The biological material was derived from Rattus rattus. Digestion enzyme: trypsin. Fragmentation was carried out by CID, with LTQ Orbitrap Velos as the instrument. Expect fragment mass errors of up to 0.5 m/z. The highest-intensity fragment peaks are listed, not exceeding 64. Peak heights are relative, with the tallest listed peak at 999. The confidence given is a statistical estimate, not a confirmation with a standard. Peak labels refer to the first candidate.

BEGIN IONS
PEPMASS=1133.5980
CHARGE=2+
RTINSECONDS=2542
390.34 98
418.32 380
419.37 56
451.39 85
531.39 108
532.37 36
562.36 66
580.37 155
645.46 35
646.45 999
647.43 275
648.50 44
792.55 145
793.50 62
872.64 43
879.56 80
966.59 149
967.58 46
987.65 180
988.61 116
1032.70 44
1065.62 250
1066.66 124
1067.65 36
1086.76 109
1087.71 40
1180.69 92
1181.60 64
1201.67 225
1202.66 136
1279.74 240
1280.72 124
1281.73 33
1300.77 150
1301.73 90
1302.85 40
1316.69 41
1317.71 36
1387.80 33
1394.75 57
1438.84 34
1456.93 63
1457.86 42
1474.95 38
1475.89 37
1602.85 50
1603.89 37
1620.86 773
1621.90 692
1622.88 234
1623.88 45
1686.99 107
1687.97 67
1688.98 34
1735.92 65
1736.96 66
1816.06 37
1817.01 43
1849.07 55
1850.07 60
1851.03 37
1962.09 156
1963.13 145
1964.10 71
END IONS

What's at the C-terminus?
Lysine [K].

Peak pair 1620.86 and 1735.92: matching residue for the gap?
Measured gap 115.06 versus residue mass 115.03: a match to aspartate (D).

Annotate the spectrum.
y1 +K(+304.21) = 451.39; y2 +E = 580.37; y4 +PD = 792.55; y5 +S = 879.56; y6 +S = 966.59; y7 +V = 1065.62; y8 +D = 1180.69; y9 +V = 1279.74; y10 +D = 1394.75; y12 +PE = 1620.86; y13 +D = 1735.92; y14 +L = 1849.07; b1 +(+304.21)-L = 418.32; b2 +L = 531.39; b3 +D = 646.45; b5 +PE = 872.64; b6 +D = 987.65; b7 +V = 1086.76; b8 +D = 1201.67; b9 +V = 1300.77; b10 +S = 1387.80; b11 +S = 1474.95; b13 +PD = 1686.99; b14 +E = 1816.06; y2-H2O = 562.36; y12-H2O = 1602.85; b11-H2O = 1456.93; a1 = 390.34; b1 isotope = 419.37; b2 isotope = 532.37; b3 isotope = 647.43; y4 isotope = 793.50; y6 isotope = 967.58; b6 isotope = 988.61; y7 isotope = 1066.66; b7 isotope = 1087.71; y8 isotope = 1181.60; b8 isotope = 1202.66; y9 isotope = 1280.72; b9 isotope = 1301.73; b11-H2O isotope = 1457.86; b11 isotope = 1475.89; y12 isotope = 1621.90; b13 isotope = 1687.97; y13 isotope = 1736.96; b14 isotope = 1817.01; y14 isotope = 1850.07

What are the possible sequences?
(+304.21)-LLDPEDVDVSSPDEK(+304.21) - near certain, 99%